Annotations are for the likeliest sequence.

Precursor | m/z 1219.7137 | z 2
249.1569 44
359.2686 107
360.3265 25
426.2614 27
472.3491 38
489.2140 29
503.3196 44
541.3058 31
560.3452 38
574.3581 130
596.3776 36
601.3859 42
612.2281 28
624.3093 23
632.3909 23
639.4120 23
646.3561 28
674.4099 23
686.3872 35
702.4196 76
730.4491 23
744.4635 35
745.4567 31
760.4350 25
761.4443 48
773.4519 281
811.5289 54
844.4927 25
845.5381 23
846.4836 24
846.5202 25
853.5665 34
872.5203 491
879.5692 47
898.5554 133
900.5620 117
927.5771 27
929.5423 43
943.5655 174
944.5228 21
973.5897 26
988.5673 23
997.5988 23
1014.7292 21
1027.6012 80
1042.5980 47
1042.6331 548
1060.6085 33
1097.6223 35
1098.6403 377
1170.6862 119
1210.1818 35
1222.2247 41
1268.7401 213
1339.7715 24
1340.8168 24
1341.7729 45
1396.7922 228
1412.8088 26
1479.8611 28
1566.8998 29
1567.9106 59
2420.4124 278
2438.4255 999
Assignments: y3 (359.27); y4 (472.35); y5 (601.39); y7 (811.53); y8 (898.56); y9 (1027.60); y10 (1098.64); y12 (1268.74); y13 (1339.77); y14 (1396.79); y16 (1566.90); b4 (503.32); b5 (574.36); b6 (702.42); b7 (773.45); b8 (872.52); b9 (943.57); b10 (1042.63); b12 (1170.69); b14 (1340.82); a2 (249.16); a7 (745.46); precursor (2438.43)
Matches: {"YILLAQAVAVGAGIAESPIEIIVK": "near certain"}
Formula: C114H192N26O32
Theoretical neutral mass: 2437.4196 Da
Mass error: -2.8 ppm
Explained intensity: 73%
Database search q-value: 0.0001
Observed mass: 2437.413 Da
Stretches of unproven order: Y1-L4, G13-I14, P18-I19, I22-K24

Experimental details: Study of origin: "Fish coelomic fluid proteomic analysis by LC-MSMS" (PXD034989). Whole fluids stacked on NuPAGE gel and in-gel trypsin digested; HPLC fractions digested in solution. nanoLC on Aurora C18 column with 120 min (fluids) or 40 min (fractions) gradient, timsTOF Pro PASEF DDA. Enzymatic digestion was performed using trypsin. The measurements were made on timsTOF Pro.